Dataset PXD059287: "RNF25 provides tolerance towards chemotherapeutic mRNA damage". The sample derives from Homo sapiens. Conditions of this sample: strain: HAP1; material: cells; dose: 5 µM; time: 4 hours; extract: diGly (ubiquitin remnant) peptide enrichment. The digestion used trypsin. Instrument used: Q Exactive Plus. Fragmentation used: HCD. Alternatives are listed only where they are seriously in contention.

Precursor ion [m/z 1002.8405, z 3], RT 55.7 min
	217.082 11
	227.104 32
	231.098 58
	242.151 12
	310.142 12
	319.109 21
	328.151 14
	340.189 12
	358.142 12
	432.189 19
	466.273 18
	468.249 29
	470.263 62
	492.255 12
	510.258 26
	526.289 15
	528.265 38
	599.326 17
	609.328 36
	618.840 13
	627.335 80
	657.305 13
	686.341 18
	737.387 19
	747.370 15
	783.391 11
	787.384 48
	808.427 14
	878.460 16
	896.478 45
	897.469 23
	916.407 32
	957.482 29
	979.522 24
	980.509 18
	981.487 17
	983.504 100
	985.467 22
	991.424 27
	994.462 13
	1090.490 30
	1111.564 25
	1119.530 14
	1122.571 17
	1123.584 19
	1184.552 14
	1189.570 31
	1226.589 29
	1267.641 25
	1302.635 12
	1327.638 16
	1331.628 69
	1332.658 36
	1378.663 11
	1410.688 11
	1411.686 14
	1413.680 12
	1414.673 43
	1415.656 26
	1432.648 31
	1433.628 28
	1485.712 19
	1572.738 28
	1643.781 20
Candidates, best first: {"TPETVVPTAPELQASASTDQPVTSEPTSR(+10.01)": 0.90}
Modified residues: a heavy SILAC label on R29
Elemental formula: C120[13C]6H206N30[15N]4O50
Cleavages seen: 16 of 28
Organism: Homo sapiens
Residues whose order the peaks leave open: T1-E3, T4-V5, P7-A9, P10-E11, L12-Q13, P21-V22, S24-E25, P26-R29
Explained peaks: y4 = 470.263 | y6 +SE = 686.341 | y7 +T = 787.384 | y9 +PV = 983.504 | y9(2+) = 492.255 | y10 +Q = 1111.564 | y11 +D = 1226.589 | y12 +T = 1327.638 | y13 +S = 1414.673 | y14 +A = 1485.712 | y15 +S = 1572.738 | y16 +A = 1643.781 | b3 +TPE = 328.151 | b5 +TV = 528.265 | b6 +V = 627.335 | b9 +PTA = 896.478 | b11 +PE = 1122.571 | b3-H2O = 310.142 | b5-H2O = 510.258 | b6-H2O = 609.328 | b9-H2O = 878.460 | TD internal = 217.082 | PE internal = 227.104 | ET internal = 231.098 | LQ internal = 242.151 | PEL internal = 340.189 | PELQ internal = 468.249 | PETVV internal = 526.289 | b11 13C = 1123.584